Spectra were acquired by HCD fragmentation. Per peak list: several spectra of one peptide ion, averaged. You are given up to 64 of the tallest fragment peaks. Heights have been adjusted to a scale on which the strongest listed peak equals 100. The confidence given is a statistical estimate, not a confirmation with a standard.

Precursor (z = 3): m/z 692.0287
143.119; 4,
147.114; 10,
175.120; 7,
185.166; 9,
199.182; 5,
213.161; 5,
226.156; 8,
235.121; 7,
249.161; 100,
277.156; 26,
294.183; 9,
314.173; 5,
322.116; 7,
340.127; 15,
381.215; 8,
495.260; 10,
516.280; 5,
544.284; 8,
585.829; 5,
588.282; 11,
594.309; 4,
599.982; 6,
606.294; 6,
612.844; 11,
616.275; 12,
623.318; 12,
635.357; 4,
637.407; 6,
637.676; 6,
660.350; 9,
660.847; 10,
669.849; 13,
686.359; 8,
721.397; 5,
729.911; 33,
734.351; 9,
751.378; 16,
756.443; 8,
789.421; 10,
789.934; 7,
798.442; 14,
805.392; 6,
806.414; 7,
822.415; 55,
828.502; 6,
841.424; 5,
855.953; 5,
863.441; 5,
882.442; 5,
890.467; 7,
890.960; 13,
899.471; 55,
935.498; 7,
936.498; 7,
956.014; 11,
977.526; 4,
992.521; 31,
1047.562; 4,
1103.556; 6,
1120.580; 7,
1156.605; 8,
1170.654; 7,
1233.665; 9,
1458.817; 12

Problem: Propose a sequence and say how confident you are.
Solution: YLSDHPKLQGIAQQNSFK
ID confidence: very strong, 99%

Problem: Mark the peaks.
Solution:
- 147.114: y1
- 226.156: internal-PK
- 235.121: internal-HP
- 249.161: a2
- 277.156: b2
- 294.183: y2
- 322.116: internal-SDH-H2O
- 340.127: internal-SDH
- 381.215: y3
- 495.260: y4
- 588.282: a5
- 599.982: y16(3+)
- 606.294: y5-NH3
- 616.275: b5
- 623.318: y5
- 637.407: internal-PKLQGI
- 637.676: y17(3+)
- 686.359: prec-NH3(3+)
- 721.397: y13-NH3(2+)
- 729.911: y13(2+)
- 734.351: y6-NH3
- 751.378: y6
- 789.934: y14-NH3(2+)
- 798.442: y14(2+)
- 805.392: y7-NH3
- 822.415: y7
- 841.424: b7
- 855.953: y15(2+)
- 882.442: b16-NH3(2+)
- 890.467: y16-H2O(2+)
- 890.960: b16(2+)
- 899.471: y16(2+)
- 935.498: y8
- 936.498: b8-H2O
- 956.014: y17(2+)
- 992.521: y9
- 1103.556: y10-NH3
- 1120.580: y10
- 1233.665: y11
- 1458.817: y13